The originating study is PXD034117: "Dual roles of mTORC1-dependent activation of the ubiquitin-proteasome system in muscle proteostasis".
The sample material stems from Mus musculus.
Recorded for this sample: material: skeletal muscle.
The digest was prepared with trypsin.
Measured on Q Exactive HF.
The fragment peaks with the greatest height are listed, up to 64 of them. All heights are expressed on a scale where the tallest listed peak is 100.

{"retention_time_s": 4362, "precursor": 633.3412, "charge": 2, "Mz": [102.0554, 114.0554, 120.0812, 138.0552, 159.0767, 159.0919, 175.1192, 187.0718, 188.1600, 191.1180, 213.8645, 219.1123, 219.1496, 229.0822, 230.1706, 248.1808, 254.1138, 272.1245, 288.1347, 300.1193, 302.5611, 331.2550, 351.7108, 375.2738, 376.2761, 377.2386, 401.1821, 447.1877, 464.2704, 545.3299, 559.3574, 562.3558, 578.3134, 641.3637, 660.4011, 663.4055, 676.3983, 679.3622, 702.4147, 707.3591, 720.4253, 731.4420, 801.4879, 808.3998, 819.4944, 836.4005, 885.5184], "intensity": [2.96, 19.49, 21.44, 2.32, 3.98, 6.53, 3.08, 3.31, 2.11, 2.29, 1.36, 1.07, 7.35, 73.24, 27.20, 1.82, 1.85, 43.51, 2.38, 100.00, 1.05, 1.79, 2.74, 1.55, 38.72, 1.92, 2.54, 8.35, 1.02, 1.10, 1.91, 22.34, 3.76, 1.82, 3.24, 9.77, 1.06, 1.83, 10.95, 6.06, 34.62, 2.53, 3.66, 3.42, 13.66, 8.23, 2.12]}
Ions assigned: 376.28: y1 | 562.36: y2 | 663.41: y3 | 720.43: y4 | 819.49: y5 | 114.06: b1 | 229.08: b2 | 300.12: b3 | 447.19: b4 | 545.33: y2-NH3 | 702.41: y4-H2O | 351.71: y4-H2O++ | 801.49: y5-H2O | 272.12: a3 | 159.08: GT internal | 187.07: DA internal | 191.12: AF-CO internal | 219.11: AF internal | 288.13: TW internal | 120.08: imm(F) | 159.09: imm(W) | 230.17: whole tag
Proposed peptide: [Acetyl]-ADAFVGTWK[TMT6plex], 99%
Calculated mass: 1264.6655 Da; Precursor mass error: +1.9 ppm; Intensity explained: 87%; Backbone bonds with an ion: 8 of 8; Precursor neutral mass: 1264.668 Da; Order taken from the database: none
Apparently also in the isolation window: [TMT6plex]-FSNEEIAM[Oxidation]ATVTALR/3 at m/z 633.34, with 175.12: y1 | 464.27: b2 | 559.36: y5 | 578.31: b3 | 660.40: y6 | 707.36: b4 | 731.44: y7 | 836.40: b5